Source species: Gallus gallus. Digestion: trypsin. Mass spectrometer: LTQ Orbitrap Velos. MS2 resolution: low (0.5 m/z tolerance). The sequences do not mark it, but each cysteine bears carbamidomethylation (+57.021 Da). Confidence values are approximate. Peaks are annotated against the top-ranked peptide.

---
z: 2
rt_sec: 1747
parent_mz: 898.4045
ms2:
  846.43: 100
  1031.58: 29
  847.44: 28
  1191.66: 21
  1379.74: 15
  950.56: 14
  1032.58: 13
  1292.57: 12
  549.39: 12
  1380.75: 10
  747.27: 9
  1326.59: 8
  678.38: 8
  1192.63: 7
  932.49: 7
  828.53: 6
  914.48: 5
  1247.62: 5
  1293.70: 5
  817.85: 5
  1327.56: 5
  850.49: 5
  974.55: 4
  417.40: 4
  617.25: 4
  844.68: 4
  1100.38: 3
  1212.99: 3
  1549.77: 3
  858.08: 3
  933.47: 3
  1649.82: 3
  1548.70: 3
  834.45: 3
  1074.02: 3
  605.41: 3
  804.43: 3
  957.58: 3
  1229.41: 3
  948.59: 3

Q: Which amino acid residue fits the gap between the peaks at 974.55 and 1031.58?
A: The interval measures 57.03 and matches glycine (G), residue mass 57.02.

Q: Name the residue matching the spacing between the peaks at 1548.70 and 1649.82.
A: The spacing of 101.12 matches threonine (T), whose residue mass is 101.05.

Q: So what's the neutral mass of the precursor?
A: That works out to 1794.794 Da: (m/z − 1.00728) × 2.

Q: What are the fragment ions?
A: 549.39 is y5, 678.38 is y6, 846.43 is y8, 974.55 is y9, 1031.58 is y10, 1191.66 is y11, 1292.57 is y12, 1379.74 is y13, 417.40 is b4, 605.41 is b6, 950.56 is b9, 1247.62 is b12, 1548.70 is b15, 1649.82 is b16, 828.53 is y8-18, 957.58 is y9-17, 932.49 is b9-18, 747.27 is y14(2+) or b7-18, 847.44 is y8+i, 1032.58 is y10+i, 1192.63 is y11+i, 1293.70 is y12+i, 1380.75 is y13+i, 1549.77 is b15+i

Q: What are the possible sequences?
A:
1. STDLSTCGQPAETAETK, 0.99